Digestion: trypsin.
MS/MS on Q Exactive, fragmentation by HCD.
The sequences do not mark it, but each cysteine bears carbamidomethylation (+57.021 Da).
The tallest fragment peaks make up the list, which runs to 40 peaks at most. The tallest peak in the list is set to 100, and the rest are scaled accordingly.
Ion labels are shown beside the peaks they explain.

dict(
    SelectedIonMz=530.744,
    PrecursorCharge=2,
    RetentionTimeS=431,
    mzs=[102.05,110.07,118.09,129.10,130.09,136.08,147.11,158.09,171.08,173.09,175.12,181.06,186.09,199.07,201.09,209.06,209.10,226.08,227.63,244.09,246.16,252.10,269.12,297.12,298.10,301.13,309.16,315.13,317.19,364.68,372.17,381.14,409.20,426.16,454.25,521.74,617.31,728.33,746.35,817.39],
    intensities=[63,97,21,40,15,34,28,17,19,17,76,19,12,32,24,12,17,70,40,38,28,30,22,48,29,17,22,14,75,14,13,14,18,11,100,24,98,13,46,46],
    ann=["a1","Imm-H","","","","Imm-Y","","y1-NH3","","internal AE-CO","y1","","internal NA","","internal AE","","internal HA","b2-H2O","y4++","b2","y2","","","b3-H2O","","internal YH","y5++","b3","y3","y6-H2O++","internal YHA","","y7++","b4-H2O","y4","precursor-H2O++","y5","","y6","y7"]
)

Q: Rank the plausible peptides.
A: ENAEYHAAR
Estimated probability: 99%

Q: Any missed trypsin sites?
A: No missed cleavages.

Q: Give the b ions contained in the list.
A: b2 and b3.

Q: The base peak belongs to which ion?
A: m/z 454.25 corresponds to y4, i.e. the last 4 residues (HAAR), charge 1+.